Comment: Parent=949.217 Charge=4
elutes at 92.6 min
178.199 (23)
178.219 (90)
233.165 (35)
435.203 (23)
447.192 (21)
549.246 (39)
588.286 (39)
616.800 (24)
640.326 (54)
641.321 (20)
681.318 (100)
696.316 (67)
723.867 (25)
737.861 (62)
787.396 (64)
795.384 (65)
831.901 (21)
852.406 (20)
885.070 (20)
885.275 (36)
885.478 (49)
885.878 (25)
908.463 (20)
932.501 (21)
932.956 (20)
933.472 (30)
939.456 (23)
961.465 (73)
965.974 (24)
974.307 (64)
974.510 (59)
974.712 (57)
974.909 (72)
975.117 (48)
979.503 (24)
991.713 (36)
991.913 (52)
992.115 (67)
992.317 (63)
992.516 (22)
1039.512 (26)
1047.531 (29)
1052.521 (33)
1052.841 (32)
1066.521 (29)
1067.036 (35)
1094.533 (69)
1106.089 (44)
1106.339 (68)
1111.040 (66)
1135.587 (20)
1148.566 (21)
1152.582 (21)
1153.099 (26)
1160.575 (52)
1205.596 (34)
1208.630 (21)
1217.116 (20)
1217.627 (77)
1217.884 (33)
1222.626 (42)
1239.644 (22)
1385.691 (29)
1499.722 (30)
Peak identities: 435.203 is y3 +C(cam)QK, 549.246 is y4 +N, 696.316 is y5 +F, 795.384 is y6 +V, 908.463 is y7 +I, 979.503 is y8 +A, 1094.533 is y9 +D, 1222.626 is y10 +K, 1385.691 is y11 +Y, 1499.722 is y12 +N, 831.901 is y13^2 +Y, 1111.040 is y19^2, 1160.575 is y20^2 +V, 1217.116 is y21^2 +I, 640.326 is b5, 852.406 is b7 +PD, 588.286 is b10^2 +VSH, 616.800 is b11^2 +G, 681.318 is b12^2 +E, 737.861 is b13^2 +I, 787.396 is b14^2 +V, 932.956 is b17^2 +SGF, 961.465 is b18^2 +G, 641.321 is b18^3, 1205.596 is y10-17, 933.472 is b8-18
ID: ITC(cam)HKPDVSHGEIVSGFGPIYNYKDAIVFNC(cam)QK [very high, 99%]
Modified residues: carbamidomethylation on C3 and carbamidomethylation on C31
Formula: C170H257N45O50S2
Share of listed intensity explained: 43%
Bonds covered: 20 of 32
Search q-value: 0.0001
Residues the ladder does not order: I1-K5, P6-D7, V8-H10, S15-F17, P19-I20, C31-K33

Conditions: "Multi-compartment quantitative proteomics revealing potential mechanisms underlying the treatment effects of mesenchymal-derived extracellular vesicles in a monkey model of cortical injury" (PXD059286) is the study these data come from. The sample material stems from Macaca mulatta. Recorded for this sample: material: depleted plasma; health: cortical injury of primary motor cortex; time: 14 days after injury (before second infusion). Protein cleavage by trypsin. Instrument and fragmentation method: Orbitrap Fusion Lumos, HCD.